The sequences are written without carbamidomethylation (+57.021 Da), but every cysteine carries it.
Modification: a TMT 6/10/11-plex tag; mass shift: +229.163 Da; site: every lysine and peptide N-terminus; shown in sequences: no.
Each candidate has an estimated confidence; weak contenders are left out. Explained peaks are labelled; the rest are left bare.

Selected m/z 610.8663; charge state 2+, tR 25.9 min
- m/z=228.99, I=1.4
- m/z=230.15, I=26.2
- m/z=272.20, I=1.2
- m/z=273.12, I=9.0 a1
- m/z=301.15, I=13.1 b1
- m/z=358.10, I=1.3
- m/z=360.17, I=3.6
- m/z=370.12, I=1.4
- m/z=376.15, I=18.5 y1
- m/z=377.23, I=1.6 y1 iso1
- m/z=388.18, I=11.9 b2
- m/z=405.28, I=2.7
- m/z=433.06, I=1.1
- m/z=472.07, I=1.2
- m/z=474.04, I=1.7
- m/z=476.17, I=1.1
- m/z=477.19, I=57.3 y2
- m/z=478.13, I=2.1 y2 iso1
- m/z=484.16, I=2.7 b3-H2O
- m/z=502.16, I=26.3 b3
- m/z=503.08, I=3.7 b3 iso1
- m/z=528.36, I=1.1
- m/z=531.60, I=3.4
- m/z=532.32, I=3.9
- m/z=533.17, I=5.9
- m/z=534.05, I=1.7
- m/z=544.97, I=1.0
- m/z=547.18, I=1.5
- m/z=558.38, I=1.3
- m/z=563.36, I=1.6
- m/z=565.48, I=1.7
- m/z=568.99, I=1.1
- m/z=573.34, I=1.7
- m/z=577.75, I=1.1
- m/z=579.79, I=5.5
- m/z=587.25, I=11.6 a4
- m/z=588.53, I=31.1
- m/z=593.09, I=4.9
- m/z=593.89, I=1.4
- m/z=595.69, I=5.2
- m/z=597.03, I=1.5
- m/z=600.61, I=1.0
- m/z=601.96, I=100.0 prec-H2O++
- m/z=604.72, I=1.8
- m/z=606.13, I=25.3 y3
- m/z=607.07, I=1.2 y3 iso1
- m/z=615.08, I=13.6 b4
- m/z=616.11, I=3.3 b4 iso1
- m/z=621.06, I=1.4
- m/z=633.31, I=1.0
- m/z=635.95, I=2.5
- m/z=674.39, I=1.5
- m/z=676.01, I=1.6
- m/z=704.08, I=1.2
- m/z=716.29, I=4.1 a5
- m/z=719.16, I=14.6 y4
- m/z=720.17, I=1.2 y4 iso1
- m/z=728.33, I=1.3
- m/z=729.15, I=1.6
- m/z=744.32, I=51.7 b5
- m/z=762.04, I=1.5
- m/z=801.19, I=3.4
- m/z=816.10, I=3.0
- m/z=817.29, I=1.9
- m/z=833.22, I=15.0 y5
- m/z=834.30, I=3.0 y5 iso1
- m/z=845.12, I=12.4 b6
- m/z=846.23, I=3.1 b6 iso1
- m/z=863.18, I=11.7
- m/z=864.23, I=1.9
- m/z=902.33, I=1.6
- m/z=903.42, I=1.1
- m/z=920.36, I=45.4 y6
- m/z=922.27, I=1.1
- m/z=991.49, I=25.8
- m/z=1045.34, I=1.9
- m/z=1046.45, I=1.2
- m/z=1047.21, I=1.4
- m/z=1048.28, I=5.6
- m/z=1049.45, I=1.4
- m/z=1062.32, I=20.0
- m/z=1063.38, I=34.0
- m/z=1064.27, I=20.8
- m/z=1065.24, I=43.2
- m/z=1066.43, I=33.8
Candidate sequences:
* ASNIETK	0.99
Modifications: only the fixed ones
Elemental formula: C47[13C]8H95N11[15N]2O17
Share of listed intensity explained: 56%
Backbone bonds with an ion: 6 of 6
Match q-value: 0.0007
From protein: Kalirin (Kalrn, A2CG49)
Position in protein: 1535-1541
Species: Mus musculus

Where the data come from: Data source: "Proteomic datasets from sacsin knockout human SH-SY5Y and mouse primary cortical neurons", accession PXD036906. Origin (species): Mus musculus. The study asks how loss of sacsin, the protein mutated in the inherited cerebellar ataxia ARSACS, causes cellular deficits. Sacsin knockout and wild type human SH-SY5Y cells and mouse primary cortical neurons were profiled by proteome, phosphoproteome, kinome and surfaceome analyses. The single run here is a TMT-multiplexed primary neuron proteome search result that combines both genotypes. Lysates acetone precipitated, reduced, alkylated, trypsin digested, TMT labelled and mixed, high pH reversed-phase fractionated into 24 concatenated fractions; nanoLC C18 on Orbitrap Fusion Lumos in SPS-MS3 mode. Protein cleavage by trypsin. Precursor fragmentation: CID. MS2 resolution: low (0.5 m/z tolerance).